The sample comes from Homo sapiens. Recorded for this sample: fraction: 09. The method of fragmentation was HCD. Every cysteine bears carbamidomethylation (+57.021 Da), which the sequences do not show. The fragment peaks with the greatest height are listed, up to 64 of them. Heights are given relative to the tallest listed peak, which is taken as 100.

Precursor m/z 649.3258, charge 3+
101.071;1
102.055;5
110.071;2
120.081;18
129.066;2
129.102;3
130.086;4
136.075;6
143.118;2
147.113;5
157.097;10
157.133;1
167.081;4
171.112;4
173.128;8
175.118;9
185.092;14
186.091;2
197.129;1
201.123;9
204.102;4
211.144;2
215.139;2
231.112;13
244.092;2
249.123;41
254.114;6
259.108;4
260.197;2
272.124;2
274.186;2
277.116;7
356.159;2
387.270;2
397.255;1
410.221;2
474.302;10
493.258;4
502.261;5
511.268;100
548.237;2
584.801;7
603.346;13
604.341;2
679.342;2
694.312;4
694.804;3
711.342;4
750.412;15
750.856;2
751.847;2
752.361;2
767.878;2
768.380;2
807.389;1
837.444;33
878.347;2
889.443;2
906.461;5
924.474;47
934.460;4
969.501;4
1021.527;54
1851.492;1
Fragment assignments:
y1	175.12
y2	274.19
y3	387.27
y4	474.30
y5	603.35
y6	750.41
y7	837.44
y8	924.47
y9	1021.53
y9++	511.27
y10++	584.80
y7-H2O++	410.22
y8-H2O	906.46
y9-H2O++	502.26
int(PS-CO)	157.10
int(PS-H2O)	167.08
int(SL-CO)	173.13
int(PS)	185.09
int(SL)	201.12
int(EF-CO)	249.12
int(PSS-H2O)	254.11
int(EF-H2O)	259.11
int(PSS)	272.12
int(EF)	277.12
int(PSSFE)	548.24
E immonium	102.06
F immonium	120.08
Y immonium	136.08
Suggested sequence: (+43.01)-TKYGREFPSSFESLVR - 0.90
Modified residues: carbamylation on the N-terminus
Monoisotopic mass: 1944.9694 Da
Source protein: MOB kinase activator 2 (MOB2, Q70IA6)
Measured neutral mass: 1944.956 Da